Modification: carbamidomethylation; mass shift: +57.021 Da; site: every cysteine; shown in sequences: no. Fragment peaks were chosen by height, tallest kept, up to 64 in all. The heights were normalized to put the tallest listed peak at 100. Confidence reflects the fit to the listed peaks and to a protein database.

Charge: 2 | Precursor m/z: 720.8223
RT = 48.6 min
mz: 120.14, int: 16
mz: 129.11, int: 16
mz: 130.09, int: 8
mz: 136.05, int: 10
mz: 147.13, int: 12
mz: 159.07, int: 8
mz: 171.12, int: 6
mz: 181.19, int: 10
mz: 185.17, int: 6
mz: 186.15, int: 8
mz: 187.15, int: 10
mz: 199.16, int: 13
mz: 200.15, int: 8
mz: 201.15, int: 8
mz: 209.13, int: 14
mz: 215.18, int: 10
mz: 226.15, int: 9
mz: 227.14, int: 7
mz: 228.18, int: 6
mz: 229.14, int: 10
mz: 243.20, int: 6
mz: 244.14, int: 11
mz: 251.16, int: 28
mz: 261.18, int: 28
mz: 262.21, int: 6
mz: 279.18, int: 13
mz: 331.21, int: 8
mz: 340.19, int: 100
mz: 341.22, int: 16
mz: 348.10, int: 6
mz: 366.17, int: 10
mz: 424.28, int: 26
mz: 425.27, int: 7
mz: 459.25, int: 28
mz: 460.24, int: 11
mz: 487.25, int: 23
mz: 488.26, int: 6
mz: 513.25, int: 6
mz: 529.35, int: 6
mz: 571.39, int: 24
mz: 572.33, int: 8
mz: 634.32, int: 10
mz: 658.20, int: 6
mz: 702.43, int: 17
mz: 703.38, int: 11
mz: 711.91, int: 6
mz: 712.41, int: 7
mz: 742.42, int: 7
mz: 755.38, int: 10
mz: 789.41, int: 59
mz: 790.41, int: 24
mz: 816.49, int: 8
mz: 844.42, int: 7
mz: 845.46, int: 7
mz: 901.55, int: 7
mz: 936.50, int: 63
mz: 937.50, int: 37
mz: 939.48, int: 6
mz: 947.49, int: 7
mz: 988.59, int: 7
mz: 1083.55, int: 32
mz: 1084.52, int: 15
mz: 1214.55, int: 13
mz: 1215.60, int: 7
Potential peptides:
  EPMFFSMFYNK - 0.99
Mods: none | Error: +3.2 ppm | Explained intensity: 64% | Bond coverage: 9 of 10 | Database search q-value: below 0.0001 | Taxon: Nitrosopumilus maritimus
Peak assignments: F immonium = 120.14, y1-18 = 129.11, Y immonium = 136.05, y1 = 147.13, a2 = 199.16, b2-18 = 209.13, b2 = 227.14, y2-18 = 243.20, y2-17 = 244.14, y2 = 261.18, b3-18 = 340.19, y3 = 424.28, y3 13C = 425.27, b4-18 = 487.25, y4 = 571.39, y4 13C = 572.33, b5-18 = 634.32, y5 = 702.43, parent-18^2 = 711.91, y6 = 789.41, y6 13C = 790.41, y7 = 936.50, y7 13C = 937.50, y8 = 1083.55, y8 13C = 1084.52, y9 = 1214.55, y9 13C = 1215.60

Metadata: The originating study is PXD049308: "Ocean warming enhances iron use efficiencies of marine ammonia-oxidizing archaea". The biological material was derived from Nitrosopumilus maritimus SCM1. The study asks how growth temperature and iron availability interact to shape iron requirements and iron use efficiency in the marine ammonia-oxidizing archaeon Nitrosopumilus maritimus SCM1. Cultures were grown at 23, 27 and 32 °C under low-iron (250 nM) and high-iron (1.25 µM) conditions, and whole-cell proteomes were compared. Recorded for this sample: strain: SCM1; material: whole cells; medium: trace metal clean medium with 1 mM ammonia. The enzyme used for digestion was trypsin. Mass spectrometer: Orbitrap Fusion. Fragment tolerance: 0.5 m/z.